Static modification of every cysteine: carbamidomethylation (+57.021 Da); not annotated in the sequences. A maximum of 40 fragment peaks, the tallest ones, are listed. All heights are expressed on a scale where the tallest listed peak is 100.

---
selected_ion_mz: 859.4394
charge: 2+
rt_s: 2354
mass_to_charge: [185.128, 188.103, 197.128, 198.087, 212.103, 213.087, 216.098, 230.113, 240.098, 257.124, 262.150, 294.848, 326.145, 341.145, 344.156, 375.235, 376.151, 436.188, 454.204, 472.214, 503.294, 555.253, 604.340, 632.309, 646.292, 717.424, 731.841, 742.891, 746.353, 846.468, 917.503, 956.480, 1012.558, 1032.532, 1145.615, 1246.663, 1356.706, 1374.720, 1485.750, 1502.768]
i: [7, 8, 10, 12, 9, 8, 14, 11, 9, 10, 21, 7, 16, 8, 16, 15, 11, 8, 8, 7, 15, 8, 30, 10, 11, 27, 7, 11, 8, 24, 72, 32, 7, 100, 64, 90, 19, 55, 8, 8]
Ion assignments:
mz,ion
262.150,y2
375.235,y3
503.294,y4
604.340,y5
717.424,y6
846.468,y7
917.503,y8
1032.532,y9
1145.615,y10
1246.663,y11
1374.720,y12
1502.768,y13
216.098,b2
344.156,b3
472.214,b4
1356.706,y12-18
1485.750,y13-17
742.891,y13-18^2
198.087,b2-18
326.145,b3-18
454.204,b4-18
555.253,b5-18
188.103,a2
212.103,internal-TQ-18
230.113,internal-TQ
257.124,internal-QQ
Assignment: NTQQTLDAELTQISR (confidence 99%)
Modifications: none | Molecular formula: C70H120N22O28 | Calculated mass: 1716.8642 Da | Error: +0.0 ppm | Taxon: Chaetomium thermophilum | Observed mass: 1716.864 Da | Order not shown by the fragments: N1-T2, S14-R15

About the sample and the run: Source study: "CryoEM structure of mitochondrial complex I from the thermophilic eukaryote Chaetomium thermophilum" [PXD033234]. The sample was obtained from Thermochaetoides thermophila. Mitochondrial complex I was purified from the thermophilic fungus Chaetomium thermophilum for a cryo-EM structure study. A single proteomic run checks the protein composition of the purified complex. For digestion, trypsin was used. MS instrument: Orbitrap Fusion Lumos | fragmentation: HCD.